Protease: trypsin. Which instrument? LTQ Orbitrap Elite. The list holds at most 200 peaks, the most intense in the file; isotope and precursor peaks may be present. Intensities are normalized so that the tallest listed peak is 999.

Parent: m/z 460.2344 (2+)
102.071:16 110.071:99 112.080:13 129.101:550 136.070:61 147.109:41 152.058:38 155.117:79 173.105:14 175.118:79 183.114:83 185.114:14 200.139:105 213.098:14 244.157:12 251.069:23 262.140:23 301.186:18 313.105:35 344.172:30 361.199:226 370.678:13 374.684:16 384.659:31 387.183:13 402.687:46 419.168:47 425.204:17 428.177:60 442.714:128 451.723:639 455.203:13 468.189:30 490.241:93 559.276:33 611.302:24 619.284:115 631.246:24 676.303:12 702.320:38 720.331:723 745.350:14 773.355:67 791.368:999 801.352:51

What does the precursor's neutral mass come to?
Neutral mass: 918.454 Da; formula: (m/z − 1.00728) × 2.

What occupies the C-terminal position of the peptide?
R, that is, arginine.

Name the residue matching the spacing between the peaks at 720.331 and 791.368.
The observed gap, 71.037, agrees with the residue mass of alanine (A), 71.037.

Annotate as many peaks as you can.
mz,ion
175.118,y1 +R
361.199,y2 +W
490.241,y3 +E
619.284,y4 +E
720.331,y5 +T
791.368,y6 +A
200.139,b2 +KA
301.186,b3 +T
559.276,b5 +EE
745.350,b6 +W
344.172,y2-NH3
702.320,y5-H2O
773.355,y6-H2O
387.183,y6-H2O++
183.114,b2-NH3
451.723,p-NH3++

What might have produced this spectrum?
KATEEWR
Match confidence: 99%
Not ruled out: nothing close

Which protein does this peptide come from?
Zinc metalloproteinase (HPBE_LOCUS23140, A0A183GKC3), residues 159 to 165; it is shared, with other genes numbering 5.